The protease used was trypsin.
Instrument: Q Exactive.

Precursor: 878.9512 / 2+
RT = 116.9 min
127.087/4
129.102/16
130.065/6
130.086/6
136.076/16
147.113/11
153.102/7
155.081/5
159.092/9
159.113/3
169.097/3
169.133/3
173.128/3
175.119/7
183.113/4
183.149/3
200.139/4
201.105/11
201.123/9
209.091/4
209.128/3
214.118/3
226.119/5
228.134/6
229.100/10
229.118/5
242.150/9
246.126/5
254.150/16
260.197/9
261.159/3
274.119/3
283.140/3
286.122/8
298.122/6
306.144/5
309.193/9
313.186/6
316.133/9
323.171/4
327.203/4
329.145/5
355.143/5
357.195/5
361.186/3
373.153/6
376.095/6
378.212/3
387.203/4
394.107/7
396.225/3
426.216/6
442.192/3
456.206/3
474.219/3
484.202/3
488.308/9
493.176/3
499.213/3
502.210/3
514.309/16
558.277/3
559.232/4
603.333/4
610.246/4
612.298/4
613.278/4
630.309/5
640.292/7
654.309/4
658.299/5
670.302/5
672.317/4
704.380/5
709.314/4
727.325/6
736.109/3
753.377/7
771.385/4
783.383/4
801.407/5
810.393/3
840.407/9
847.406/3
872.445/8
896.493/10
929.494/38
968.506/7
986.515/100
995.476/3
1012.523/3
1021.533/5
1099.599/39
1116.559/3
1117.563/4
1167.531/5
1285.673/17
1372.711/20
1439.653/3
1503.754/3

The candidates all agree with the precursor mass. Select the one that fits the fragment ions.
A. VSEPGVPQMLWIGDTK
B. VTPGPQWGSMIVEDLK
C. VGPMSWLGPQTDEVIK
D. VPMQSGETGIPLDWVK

(C)
In terms of matched b and y ions, the counts are 1 for A, 4 for B, 14 for C and 1 for D.

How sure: firm
Fragment ions: y_9 = 986.52 | y_10 = 1099.60 | y_8 = 929.49 | y_12 = 1372.71 | y_11 = 1285.67 | b_3 = 254.15 | a_2 = 129.10 | int(PM-CO) = 201.11 | y_1 = 147.11 | int(PM) = 229.10 | int(EV-CO) = 201.12 | y_2 = 260.20 | int(PMS) = 316.13 | imm W = 159.09 | y_4 = 488.31 | int(GPM) = 286.12 | b_6-H2O = 640.29 | y_9-H2O = 968.51 | b_7-H2O = 753.38 | y_1-NH3 = 130.09 | int(GPMS) = 373.15 | int(PMS-H2O) = 298.12 | a_6 = 630.31 | int(EV) = 229.12 | int(SW-CO) = 246.13 | int(PQTDEV) = 670.30 | int(GP) = 155.08 | y_6 = 704.38 | b_6 = 658.30 | int(PQ) = 226.12 | y_5 = 603.33 | int(SWL) = 387.20 | int(GP-CO) = 127.09 | b_7 = 771.39 | int(PMSWLG) = 672.32 | int(PMSW) = 502.21 | int(GPQ) = 283.14 | int(LGPQ) = 396.23 | int(SW) = 274.12 | int(PQTD) = 442.19 | y_13 = 1503.75 | b_8-H2O = 810.39